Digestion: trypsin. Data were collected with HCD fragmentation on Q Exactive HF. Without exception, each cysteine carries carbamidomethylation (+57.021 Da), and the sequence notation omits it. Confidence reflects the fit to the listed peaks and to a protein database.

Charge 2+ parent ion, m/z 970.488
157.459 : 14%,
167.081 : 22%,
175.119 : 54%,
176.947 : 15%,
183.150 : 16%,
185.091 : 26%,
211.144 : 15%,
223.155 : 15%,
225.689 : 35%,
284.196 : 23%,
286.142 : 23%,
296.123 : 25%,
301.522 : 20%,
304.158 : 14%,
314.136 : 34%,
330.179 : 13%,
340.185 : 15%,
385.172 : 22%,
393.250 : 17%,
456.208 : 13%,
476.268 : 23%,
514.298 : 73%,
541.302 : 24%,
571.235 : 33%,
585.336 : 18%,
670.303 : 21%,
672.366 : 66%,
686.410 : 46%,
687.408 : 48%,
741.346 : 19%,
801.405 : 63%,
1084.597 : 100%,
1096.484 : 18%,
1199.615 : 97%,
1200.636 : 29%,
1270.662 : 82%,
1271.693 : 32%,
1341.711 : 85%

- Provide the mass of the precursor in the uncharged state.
  1938.961 Da, found by subtracting 1.00728 from the m/z and multiplying the difference by 2.

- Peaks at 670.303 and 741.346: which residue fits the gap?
  The separation is 71.043, consistent with alanine (A) at residue mass 71.037.

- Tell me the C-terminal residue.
  Arginine (R)

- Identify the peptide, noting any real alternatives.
  LGDPSEAADLGIESAPLER
Chance of being right: 0.99
Could also be: none close

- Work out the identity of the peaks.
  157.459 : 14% [unassigned],
167.081 : 22% [internal PS-H2O],
175.119 : 54% [y1],
176.947 : 15% [unassigned],
183.150 : 16% [internal PL-CO],
185.091 : 26% [internal PS],
211.144 : 15% [internal PL],
223.155 : 15% [unassigned],
225.689 : 35% [unassigned],
284.196 : 23% [internal LGI],
286.142 : 23% [b3],
296.123 : 25% [internal PSE-H2O],
301.522 : 20% [unassigned],
304.158 : 14% [y2],
314.136 : 34% [internal PSE],
330.179 : 13% [unassigned],
340.185 : 15% [internal PLE],
385.172 : 22% [internal PSEA],
393.250 : 17% [unassigned],
456.208 : 13% [internal PSEAA],
476.268 : 23% [unassigned],
514.298 : 73% [y4],
541.302 : 24% [unassigned],
571.235 : 33% [internal PSEAAD],
585.336 : 18% [y5],
670.303 : 21% [b7],
672.366 : 66% [y6],
686.410 : 46% [unassigned],
687.408 : 48% [unassigned],
741.346 : 19% [b8],
801.405 : 63% [y7],
1084.597 : 100% [y10],
1096.484 : 18% [unassigned],
1199.615 : 97% [y11],
1200.636 : 29% [unassigned],
1270.662 : 82% [y12],
1271.693 : 32% [unassigned],
1341.711 : 85% [y13]